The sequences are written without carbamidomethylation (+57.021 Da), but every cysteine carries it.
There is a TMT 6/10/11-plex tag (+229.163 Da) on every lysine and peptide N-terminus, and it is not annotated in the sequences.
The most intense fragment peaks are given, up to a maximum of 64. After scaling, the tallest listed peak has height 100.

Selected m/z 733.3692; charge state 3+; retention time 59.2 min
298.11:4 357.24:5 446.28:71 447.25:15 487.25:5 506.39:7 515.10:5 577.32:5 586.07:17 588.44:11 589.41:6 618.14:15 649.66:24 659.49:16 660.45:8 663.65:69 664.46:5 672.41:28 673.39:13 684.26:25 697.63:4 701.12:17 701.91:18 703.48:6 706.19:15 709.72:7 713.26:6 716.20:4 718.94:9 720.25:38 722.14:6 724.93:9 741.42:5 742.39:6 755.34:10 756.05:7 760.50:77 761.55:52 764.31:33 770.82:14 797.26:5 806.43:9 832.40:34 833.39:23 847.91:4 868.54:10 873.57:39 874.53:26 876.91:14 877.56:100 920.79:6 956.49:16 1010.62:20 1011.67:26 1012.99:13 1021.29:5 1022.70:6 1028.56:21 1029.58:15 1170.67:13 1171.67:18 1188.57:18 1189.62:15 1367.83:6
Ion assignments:
487.25	y4
588.44	y5 +T
659.49	y6 +A
760.50	y7 +T
873.57	y8 +I
1010.62	y9 +H
1170.67	y10 +C
684.26	y12++ +PV
764.31	y13++ +C
876.91	y15++ +PE
446.28	b2 +TD
672.41	b4 +PE
832.40	b5 +C
1028.56	b7 +PV
1188.57	b8 +C
663.65	b9++ +H
720.25	b10++ +I
770.82	b11++ +T
1012.99	b16++
742.39	y7-H2O
586.07	y10++ or b8-H2O++
447.25	b2 iso1
660.45	y6 iso1
673.39	b4 iso1
833.39	b5 iso1
874.53	y8 iso1
1029.58	b7 iso1
1189.62	b8 iso1
First choice: TDPECPVCHITATQAIR
Confidence: firm, 99%
Competing matches: none
Elemental formula: C89[13C]4H153N26[15N]O30S2 | Calculated monoisotopic mass: 2197.0823 Da | Error: +1.6 ppm | Bond coverage: 11 of 16 | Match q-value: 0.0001 | Protein's organism: Homo sapiens | Neutral mass: 2197.086 Da

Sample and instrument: The analysed material came from Homo sapiens. Conditions of this sample: run type: fraction series; strain: Jurkat; material: cells; health: T-cell acute lymphoblastic leukemia cell line; time: 4 hours; tmt channels: vehicle (DMSO) x3, ALV1 1 µM, ALV2 1 µM; fraction: 19. Proteolytic enzyme: trypsin. The instrument was Orbitrap Fusion Lumos, and the fragmentation method was CID. Fragment m/z values are accurate only to about 0.5.